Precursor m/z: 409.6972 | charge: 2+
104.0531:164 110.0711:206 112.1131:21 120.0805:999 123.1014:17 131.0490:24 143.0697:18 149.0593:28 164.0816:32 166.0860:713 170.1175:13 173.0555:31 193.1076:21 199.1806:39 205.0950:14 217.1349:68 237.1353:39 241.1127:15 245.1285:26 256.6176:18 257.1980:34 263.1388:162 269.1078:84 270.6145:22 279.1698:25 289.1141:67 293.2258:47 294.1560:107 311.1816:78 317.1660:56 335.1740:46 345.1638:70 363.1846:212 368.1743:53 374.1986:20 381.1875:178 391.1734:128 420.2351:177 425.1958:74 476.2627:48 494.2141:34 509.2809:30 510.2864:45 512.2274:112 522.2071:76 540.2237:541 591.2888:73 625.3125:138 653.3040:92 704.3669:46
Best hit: FGFMGLF
Chance of being right: 75%
Also possible: none
What each peak is:
| m/z | ion |
|---|---|
| 104.0531 | imm. M |
| 120.0805 | imm. F |
| 166.0860 | y1 |
| 205.0950 | b2 |
| 279.1698 | y2 |
| 512.2274 | a5 |
| 522.2071 | b5-18 |
| 540.2237 | b5 |
| 625.3125 | a6 |
| 653.3040 | b6 |

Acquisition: Digestion was done with trypsin.